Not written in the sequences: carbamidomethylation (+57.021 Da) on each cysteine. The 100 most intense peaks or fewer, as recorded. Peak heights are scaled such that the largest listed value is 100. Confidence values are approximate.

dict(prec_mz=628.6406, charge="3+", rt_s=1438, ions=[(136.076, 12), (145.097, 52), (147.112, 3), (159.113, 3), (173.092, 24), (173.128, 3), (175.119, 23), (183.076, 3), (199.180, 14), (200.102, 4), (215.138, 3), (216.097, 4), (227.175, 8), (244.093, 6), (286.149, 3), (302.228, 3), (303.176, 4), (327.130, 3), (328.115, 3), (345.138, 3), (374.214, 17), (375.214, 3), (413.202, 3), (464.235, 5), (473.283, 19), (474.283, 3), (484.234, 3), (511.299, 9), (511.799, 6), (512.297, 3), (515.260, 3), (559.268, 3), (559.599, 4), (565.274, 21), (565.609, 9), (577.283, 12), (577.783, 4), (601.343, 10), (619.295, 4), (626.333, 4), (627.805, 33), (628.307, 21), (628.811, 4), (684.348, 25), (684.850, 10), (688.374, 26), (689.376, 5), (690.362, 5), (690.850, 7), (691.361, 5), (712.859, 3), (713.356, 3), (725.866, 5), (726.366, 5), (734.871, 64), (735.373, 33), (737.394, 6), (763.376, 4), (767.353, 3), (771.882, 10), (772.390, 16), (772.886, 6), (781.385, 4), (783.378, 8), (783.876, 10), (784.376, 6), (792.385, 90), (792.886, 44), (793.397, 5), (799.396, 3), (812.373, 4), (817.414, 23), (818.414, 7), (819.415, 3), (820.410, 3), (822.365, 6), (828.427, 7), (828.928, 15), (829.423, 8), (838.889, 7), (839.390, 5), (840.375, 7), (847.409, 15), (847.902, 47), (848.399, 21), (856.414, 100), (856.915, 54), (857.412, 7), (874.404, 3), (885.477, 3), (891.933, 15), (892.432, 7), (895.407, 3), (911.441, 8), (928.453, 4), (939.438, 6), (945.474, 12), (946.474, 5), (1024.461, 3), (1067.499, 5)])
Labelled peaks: no ion series assigned
Peptide call: no confident match
Precursor neutral mass: 1882.900 Da

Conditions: The sample material stems from Ursus arctos arctos. Sample details: material: blood plasma (EDTA); extract: 50K MWCO filter permeate. The proteins had been digested by trypsin. The instrument in this experiment was Q Exactive HF; ions were fragmented by HCD.